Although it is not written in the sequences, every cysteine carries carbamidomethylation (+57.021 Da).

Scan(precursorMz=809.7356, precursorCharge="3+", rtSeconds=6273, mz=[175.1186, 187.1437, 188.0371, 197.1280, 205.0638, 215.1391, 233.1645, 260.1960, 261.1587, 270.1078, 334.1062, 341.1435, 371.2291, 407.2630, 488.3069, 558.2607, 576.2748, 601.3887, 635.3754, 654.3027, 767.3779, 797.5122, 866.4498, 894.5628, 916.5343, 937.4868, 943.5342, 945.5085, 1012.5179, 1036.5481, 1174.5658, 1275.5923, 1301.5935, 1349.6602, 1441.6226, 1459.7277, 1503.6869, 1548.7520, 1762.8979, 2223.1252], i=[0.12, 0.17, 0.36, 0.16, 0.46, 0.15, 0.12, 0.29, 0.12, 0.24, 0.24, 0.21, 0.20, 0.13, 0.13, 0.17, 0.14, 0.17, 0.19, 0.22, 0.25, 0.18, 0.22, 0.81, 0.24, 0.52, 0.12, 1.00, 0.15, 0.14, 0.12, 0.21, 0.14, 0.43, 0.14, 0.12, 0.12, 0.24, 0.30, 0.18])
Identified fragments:
mz,ion
260.1960,y2 +LK
488.3069,y4 +VE
601.3887,y5 +L
797.5122,y7 +PV
894.5628,y8 +P
1349.6602,y12
1548.7520,y14 +AQ
1762.8979,y16 +TI
2223.1252,y20
205.0638,b2 +GM(ox)
334.1062,b3 +E
371.2291,y3-H2O
1459.7277,y13-H2O
270.1078,b3-CH4SO
341.1435,b4-CH4SO
407.2630,internal PPVL
635.3754,internal PPVLVE
Peptide: GM(ox)EAFLTIAQGSCEPPVLVELK + a sodium ion in place of a proton (+21.982 Da) (site open) [40%]; or other [60%]
Neutral mass: 2426.185 Da

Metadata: Experimental condition: organism: Cuerna striata; material: spermatostyles (pooled from several males); extract: SDS-PAGE gel slice, in-gel tryptic digest; fraction: gel slice 2. Cleavage enzyme: trypsin. The measurements were made on Orbitrap Fusion Lumos.